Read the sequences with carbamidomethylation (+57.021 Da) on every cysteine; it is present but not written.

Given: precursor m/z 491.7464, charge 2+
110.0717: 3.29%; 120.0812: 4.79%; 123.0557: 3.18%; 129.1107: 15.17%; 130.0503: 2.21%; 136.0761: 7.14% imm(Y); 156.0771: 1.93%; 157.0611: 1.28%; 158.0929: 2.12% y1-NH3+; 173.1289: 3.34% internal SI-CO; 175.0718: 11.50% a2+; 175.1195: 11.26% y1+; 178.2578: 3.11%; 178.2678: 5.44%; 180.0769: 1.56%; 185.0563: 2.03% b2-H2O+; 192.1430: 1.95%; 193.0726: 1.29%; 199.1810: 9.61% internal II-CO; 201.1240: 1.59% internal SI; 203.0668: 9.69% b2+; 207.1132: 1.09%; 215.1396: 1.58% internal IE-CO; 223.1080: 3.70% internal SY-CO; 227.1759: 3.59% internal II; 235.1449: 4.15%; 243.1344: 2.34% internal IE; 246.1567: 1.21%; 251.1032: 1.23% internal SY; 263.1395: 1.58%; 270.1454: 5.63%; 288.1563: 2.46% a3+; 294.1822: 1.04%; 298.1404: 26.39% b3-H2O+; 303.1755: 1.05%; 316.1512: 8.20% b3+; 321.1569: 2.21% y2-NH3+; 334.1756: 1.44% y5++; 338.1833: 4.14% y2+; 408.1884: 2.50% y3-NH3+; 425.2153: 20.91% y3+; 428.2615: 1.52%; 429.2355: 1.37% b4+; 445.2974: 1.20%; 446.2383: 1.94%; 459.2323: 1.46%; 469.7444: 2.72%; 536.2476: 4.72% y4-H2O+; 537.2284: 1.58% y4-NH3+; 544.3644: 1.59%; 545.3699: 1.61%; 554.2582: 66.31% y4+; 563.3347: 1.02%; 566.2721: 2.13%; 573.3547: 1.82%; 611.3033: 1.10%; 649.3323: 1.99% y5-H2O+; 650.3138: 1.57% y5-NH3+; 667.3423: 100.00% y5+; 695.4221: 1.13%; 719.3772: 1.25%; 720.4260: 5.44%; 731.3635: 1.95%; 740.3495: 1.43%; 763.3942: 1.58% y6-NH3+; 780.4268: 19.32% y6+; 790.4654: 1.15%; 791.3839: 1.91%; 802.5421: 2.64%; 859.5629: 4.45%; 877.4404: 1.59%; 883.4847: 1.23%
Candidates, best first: {"DSIIESYR": "firm"}
Formula: C42H67N11O16
Explained intensity: 77%
Bond coverage: 6 of 7
From protein: DNA topoisomerase 4 subunit A (parC, Q2KA34)
Species: Rhizobium etli
Observed mass: 981.478 Da
Order not fixed by the main ion series: D1-S2

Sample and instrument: The origin of the sample is Rhizobium etli CFN 42. Sample conditions: strain: CFN42; material: free-living cells; setting: free-living culture; time: 6 h growth; medium: minimal medium with ammonium chloride and succinate. The peptides come from proteins digested with trypsin. For these measurements the instrument was LTQ and fragmentation was done by HCD.